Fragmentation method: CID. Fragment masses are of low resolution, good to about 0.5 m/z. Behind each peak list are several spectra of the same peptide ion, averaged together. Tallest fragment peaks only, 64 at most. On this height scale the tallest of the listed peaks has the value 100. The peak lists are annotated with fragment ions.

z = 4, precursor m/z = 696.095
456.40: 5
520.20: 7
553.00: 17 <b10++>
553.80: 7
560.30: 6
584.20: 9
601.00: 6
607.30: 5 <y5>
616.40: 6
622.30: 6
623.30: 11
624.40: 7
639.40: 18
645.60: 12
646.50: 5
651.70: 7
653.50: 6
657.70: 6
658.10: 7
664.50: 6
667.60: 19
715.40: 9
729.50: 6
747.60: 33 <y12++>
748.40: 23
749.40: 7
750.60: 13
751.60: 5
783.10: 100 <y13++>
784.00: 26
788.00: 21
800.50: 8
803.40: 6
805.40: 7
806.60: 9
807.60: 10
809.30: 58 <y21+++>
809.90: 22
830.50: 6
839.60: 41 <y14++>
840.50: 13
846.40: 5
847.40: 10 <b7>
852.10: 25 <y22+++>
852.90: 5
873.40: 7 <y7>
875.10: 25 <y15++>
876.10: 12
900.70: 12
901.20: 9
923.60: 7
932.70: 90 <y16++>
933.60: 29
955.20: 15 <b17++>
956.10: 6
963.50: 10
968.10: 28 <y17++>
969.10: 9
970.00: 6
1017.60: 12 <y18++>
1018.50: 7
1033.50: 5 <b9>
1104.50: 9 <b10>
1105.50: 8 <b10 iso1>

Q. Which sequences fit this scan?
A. DIKPFM(+15.99)VADALADFSRDEHLM(+15.99)SLK
Assignment confidence: 99%
Next best: n/a

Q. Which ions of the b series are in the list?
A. b7, b9, b10 and b17.

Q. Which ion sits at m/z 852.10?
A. The peak at m/z 852.10 is assigned to y22+++, which represents the last 22 residues (KPFMVADALADFSRDEHLMSLK), charge 3+.

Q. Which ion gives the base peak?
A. m/z 783.10 is labelled y13++, which refers to the last 13 residues (ADFSRDEHLMSLK), charge 2+.